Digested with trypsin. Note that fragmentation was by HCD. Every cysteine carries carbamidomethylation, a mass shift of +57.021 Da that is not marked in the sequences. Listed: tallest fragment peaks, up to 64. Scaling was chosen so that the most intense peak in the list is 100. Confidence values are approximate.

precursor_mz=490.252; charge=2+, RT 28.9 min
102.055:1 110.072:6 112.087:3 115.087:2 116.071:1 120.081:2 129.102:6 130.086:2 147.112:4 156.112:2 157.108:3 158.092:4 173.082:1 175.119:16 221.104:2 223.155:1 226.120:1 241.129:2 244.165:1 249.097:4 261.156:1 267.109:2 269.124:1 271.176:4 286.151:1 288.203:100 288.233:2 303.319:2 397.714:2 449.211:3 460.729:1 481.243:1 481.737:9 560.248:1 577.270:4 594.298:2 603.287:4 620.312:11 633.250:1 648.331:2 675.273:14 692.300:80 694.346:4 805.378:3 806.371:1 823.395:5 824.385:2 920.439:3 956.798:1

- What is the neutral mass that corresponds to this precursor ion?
  Neutral mass = 2 × (m/z − 1.00728) = 978.489 Da.

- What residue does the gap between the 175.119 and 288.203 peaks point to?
  Gap: 113.084 | Match: leucine or isoleucine (L/I) | Residue mass: 113.084

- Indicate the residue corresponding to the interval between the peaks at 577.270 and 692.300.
  The two peaks differ by 115.030; this matches aspartate (D), residue mass 115.027.

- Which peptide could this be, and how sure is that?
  {"REYQDLR": "very high, 99%"}

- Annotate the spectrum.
  y1: 175.119
y2: 288.203
y5: 694.346
y6: 823.395
b2: 286.151
b3: 449.211
b4: 577.270
b5: 692.300
b6: 805.378
y1-H2O: 157.108
y1-NH3: 158.092
y2-NH3: 271.176
y6-NH3: 806.371
b2-NH3: 269.124
b4-NH3: 560.248
b5-NH3: 675.273
precursor-H2O++: 481.243
precursor-NH3++: 481.737
E immonium: 102.055
R-NH3 immonium: 112.087